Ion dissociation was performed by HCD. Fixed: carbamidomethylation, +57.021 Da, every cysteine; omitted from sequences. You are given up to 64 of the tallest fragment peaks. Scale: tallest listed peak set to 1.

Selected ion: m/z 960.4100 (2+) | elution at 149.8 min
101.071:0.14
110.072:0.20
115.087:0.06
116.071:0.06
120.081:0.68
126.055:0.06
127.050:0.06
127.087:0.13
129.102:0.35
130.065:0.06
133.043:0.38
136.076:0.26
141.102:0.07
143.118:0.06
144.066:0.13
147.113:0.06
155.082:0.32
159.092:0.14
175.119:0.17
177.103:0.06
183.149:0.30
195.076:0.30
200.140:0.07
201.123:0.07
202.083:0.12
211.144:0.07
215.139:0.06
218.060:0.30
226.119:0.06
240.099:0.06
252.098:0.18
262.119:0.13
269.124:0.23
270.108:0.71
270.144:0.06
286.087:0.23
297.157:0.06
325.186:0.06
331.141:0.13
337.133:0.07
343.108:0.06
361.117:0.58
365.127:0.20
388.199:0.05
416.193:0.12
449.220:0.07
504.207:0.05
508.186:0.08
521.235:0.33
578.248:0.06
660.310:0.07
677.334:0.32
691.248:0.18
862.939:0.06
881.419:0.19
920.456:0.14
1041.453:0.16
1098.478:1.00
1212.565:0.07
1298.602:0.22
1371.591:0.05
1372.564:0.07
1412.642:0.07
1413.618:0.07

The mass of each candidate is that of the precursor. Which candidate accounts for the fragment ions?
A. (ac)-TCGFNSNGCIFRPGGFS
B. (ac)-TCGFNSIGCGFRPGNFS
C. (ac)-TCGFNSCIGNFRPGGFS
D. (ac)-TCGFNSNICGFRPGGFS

B
Number of matched b and y ions: 5 for A, 10 for B, 6 for C and 5 for D.

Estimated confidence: confident
Matched peaks:
  521.24 y5
  677.33 y6
  881.42 y8
  1041.45 y9
  1098.48 y10
  1298.60 y12
  1412.64 y13
  144.07 b1
  361.12 b3
  508.19 b4
  504.21 y5-NH3
  660.31 y6-NH3
  286.09 b2-H2O
  343.11 b3-H2O
  691.25 b6-H2O
  116.07 a1
  127.09 internal-PG-CO
  155.08 internal-PG
  201.12 internal-SI
  202.08 internal-NS
  218.06 internal-CG
  262.12 internal-FN
  269.12 internal-PGN
  331.14 internal-IGC
  365.13 internal-CGF
  416.19 internal-PGNF
  120.08 Imm-F
  133.04 Imm-C(cam)